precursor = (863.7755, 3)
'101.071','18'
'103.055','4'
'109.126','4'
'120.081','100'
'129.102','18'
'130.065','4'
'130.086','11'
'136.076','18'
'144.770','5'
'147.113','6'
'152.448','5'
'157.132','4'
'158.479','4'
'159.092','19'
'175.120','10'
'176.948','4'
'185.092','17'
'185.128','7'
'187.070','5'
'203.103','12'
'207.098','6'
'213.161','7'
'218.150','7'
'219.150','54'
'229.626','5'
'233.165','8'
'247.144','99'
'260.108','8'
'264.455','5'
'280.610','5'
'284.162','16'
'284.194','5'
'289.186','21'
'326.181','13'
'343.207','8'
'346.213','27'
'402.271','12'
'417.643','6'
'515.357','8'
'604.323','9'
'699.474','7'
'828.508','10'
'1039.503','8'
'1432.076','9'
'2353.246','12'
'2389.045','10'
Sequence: VFVLAGDGEMQEGQNWEALLLAAK
Confidence: 0.90
Calculated mass: 2588.2945 Da | Share of listed intensity explained: 68% | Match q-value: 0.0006 | Protein match: Transketolase (FUT82_14175, A0A0B7GWV7) | Neutral mass: 2588.305 Da | Residues whose order the peaks leave open: V1-F2, L4-W16, A18-L19
Annotated peaks:
y1	147.113
y2	218.150
y3	289.186
y4	402.271
y5	515.357
y7	699.474
y8	828.508
b2	247.144
b3	346.213
y1-H2O	129.102
y1-NH3	130.086
a2	219.150
internal LA-CO	157.132
internal LA	185.128
internal GE	187.070
internal VL	213.161
internal MQ	260.108
Q immonium	101.071
F immonium	120.081
W immonium	159.092

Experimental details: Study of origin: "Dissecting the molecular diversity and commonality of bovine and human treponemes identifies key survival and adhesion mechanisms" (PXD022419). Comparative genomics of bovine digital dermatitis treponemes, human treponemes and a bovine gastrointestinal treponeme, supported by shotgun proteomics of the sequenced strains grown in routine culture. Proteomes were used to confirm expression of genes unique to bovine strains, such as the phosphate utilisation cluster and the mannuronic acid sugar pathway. Sample conditions: material: cell pellet. Protease for the digest: trypsin. Run on Q Exactive.